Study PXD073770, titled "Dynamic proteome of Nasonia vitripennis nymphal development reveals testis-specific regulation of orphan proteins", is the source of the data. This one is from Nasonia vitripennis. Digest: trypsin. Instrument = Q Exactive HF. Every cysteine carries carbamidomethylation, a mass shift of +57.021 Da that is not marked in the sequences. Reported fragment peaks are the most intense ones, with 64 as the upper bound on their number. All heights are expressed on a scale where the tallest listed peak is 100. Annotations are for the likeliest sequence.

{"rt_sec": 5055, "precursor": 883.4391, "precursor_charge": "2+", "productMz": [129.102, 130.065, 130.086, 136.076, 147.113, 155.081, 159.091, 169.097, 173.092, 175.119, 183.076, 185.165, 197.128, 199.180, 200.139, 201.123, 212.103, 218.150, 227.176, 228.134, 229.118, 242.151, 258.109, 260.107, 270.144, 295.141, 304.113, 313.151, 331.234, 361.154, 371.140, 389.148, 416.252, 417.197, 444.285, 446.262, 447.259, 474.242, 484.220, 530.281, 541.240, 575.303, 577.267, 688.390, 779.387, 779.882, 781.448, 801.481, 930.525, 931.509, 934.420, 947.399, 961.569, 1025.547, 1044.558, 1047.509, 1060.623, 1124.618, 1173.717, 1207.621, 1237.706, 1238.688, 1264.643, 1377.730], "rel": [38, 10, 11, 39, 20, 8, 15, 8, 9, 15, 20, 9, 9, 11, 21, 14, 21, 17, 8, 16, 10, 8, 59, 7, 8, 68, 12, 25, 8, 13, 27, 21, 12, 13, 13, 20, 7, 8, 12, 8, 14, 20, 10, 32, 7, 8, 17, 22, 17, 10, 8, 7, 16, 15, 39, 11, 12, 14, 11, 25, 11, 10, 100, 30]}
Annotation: 129.102 is y1-H2O; 130.086 is y1-NH3; 136.076 is imm. Y; 147.113 is y1; 173.092 is a2; 183.076 is b2-H2O; 199.180 is internal-IL-CO; 200.139 is y2-H2O; 201.123 is y2-NH3; 218.150 is y2; 227.176 is internal-IL; 229.118 is internal-DI; 258.109 is b3; 260.107 is internal-AGM; 331.234 is y3; 361.154 is a4; 371.140 is b4-H2O; 389.148 is b4; 446.262 is y4; 484.220 is b5-H2O; 541.240 is b6-H2O; 575.303 is y5; 688.390 is y6; 801.481 is y7; 930.525 is y8; 947.399 is b9-H2O; 1044.558 is y9; 1207.621 is y10; 1264.643 is y11; 1377.730 is y12
Proposed sequence: EAGMLGYNEILEDIAK 99%
Mods: none | Elemental formula: C77H124N18O27S | Calculated mass: 1764.8604 Da | Precursor error: +1.8 ppm | Explained intensity: 61% | Backbone bonds with an ion: 13 of 15 | Precursor neutral mass: 1764.864 Da | Order taken from the database: E1-G3